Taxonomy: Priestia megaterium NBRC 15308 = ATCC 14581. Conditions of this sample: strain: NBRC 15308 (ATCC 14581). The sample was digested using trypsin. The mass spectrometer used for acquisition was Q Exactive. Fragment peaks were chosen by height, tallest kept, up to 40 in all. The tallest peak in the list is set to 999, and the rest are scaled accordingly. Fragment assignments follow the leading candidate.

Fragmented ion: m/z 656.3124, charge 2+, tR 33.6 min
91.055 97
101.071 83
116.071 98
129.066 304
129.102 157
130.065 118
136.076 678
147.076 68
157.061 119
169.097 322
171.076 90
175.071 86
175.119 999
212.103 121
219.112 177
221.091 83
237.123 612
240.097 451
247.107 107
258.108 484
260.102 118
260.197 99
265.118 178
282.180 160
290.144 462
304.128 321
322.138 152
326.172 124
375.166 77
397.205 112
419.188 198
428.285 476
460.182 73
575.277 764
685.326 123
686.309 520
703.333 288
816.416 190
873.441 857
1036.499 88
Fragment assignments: y1 = 175.119; y8 = 873.441; y5 = 575.277; Imm-Y = 136.076; int. TY-CO = 237.123; y6-NH3 = 686.309; b3-H2O = 258.108; y2 = 290.144; int. TYG-H2O = 304.128; y6 = 703.333; y3 = 419.188; y7 = 816.416; int. TY = 265.118; int. TYG = 322.138; y6-H2O = 685.326; b2-H2O = 157.061; int. TY-H2O = 247.107; y9 = 1036.499; b2 = 175.071; Imm-Q = 101.071; int. YG = 221.091; a2 = 147.076
Potential peptides: {"SSTYGIQGVEDR": "almost certain"}
Mods: none
Mass error: -0.0 ppm
Intensity explained: 70%
Bond coverage: 9 of 11
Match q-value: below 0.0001
Order not fixed by the main ion series: G8-V9